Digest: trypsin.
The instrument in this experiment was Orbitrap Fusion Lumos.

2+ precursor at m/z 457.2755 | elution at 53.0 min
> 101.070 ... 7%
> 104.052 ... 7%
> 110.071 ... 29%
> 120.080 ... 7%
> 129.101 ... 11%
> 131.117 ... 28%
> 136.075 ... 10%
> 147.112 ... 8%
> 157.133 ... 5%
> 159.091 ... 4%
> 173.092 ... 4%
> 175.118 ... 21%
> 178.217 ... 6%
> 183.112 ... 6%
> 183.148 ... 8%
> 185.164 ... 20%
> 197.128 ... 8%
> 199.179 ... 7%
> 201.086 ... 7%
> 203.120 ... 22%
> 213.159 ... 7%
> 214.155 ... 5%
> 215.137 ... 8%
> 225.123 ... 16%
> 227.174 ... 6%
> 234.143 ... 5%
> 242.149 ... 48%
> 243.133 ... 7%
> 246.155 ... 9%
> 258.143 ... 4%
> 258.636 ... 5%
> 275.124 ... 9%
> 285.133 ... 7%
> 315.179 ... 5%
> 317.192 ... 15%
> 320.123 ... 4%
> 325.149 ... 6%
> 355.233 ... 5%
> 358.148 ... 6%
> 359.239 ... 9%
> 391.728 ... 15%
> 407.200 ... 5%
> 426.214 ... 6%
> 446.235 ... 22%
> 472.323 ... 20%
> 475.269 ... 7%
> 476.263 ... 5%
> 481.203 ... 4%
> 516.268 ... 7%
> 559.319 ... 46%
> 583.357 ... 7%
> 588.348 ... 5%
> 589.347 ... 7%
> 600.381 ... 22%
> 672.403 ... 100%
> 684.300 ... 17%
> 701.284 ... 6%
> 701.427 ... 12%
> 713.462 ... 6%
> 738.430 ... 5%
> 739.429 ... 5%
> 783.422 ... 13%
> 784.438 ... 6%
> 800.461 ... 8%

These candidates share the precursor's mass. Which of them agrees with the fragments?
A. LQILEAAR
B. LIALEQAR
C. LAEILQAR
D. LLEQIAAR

(A)
In terms of matched b and y ions, the counts are 10 for A, 5 for B, 5 for C and 6 for D.

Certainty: almost certain, 99%
Labelled peaks: 175.118: y1; 246.155: y2; 317.192: y3; 446.235: y4; 559.319: y5; 672.403: y6; 800.461: y7; 242.149: b2; 355.233: b3; 739.429: b7; 391.728: y7-H2O²⁺; 225.123: b2-NH3; 214.155: a2; 173.092: internal EA-CO; 199.179: internal IL-CO; 201.086: internal EA; 215.137: internal LE-CO; 227.174: internal IL; 243.133: internal LE; 101.070: Imm-Q